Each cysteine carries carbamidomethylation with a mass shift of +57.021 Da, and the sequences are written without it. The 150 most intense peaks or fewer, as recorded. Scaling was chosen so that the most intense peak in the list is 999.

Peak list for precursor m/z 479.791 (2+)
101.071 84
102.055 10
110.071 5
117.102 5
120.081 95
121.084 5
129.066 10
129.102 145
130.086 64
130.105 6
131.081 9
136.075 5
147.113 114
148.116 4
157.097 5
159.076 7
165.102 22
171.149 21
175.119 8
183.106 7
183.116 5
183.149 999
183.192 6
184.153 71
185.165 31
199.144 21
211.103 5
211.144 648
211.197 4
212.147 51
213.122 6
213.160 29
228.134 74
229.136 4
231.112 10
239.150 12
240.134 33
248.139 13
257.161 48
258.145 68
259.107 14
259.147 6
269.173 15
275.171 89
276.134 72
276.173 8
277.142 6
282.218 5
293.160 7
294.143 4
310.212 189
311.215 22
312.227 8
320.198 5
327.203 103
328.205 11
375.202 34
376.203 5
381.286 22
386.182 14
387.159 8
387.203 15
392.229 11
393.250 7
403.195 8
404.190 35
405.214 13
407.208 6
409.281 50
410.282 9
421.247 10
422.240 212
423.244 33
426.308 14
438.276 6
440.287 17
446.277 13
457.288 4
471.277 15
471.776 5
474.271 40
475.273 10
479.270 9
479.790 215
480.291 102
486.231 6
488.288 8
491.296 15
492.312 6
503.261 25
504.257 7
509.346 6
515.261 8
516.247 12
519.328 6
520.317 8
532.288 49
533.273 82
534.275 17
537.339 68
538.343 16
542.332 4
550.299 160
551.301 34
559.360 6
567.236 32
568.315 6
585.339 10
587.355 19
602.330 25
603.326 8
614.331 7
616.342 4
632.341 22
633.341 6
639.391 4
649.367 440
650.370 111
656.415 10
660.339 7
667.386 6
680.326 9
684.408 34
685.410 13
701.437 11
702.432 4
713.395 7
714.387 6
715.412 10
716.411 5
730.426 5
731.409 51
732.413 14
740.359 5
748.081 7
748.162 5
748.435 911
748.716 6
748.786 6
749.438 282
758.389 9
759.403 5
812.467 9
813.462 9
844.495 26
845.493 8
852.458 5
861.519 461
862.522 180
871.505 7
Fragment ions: 147.113 y1, 275.171 y2, 422.240 y3, 550.299 y4, 649.367 y5, 748.435 y6, 861.519 y7, 211.144 b2, 310.212 b3, 409.281 b4, 537.339 b5, 684.408 b6, 812.467 b7, 129.102 y1-H2O, 130.086 y1-NH3, 257.161 y2-H2O, 258.145 y2-NH3, 405.214 y3-NH3, 532.288 y4-H2O, 533.273 y4-NH3, 632.341 y5-NH3, 731.409 y6-NH3, 844.495 y7-NH3, 519.328 b5-H2O, 520.317 b5-NH3, 667.386 b6-NH3, 183.149 a2, 282.218 a3, 381.286 a4, 509.346 a5, 656.415 a6, 471.277 p-NH3++, 479.790 p++, 171.149 internal-VV-CO, 185.165 internal-LV-CO, 199.144 internal-VV, 213.160 internal-LV, 228.134 internal-VQ, 248.139 internal-QF-CO, 276.134 internal-QF, 312.227 internal-LVV, 327.203 internal-VVQ, 375.202 internal-VQF, 404.190 internal-QFQ, 440.287 internal-LVVQ, 474.271 internal-VVQF, 503.261 internal-VQFQ, 101.071 immonium Q, 120.081 immonium F, 121.084 immonium F 13C, 130.105 y1-H2O 13C, 148.116 y1 13C, 184.153 a2 13C, 212.147 b2 13C, 229.136 internal-VQ 13C, 259.147 y2-NH3 13C, 276.173 y2 13C, 311.215 b3 13C, 328.205 internal-VVQ 13C, 376.203 internal-VQF 13C, 410.282 b4 13C, 423.244 y3 13C, 471.776 p-NH3++ 13C, 475.273 internal-VVQF 13C, 480.291 p++ 13C, 534.275 y4-NH3 13C, 538.343 b5 13C, 551.301 y4 13C, 633.341 y5-NH3 13C, 650.370 y5 13C, 685.410 b6 13C, 732.413 y6-NH3 13C, 749.438 y6 13C, 845.493 y7-NH3 13C, 862.522 y7 13C
Sequences that fit:
1) PLVVQFQK - secure
PTMs: none | Monoisotopic mass: 957.5648 Da | Explained intensity: 91% | Backbone bonds with an ion: 7 of 7 | Observed mass: 957.567 Da | Residues the ladder does not order: none

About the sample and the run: Recorded for this sample: material: tempeh; extract: SDS lysate, S-Trap tryptic peptides. For digestion, trypsin was used. Mass spectrometer Orbitrap Exploris 480, fragmentation HCD.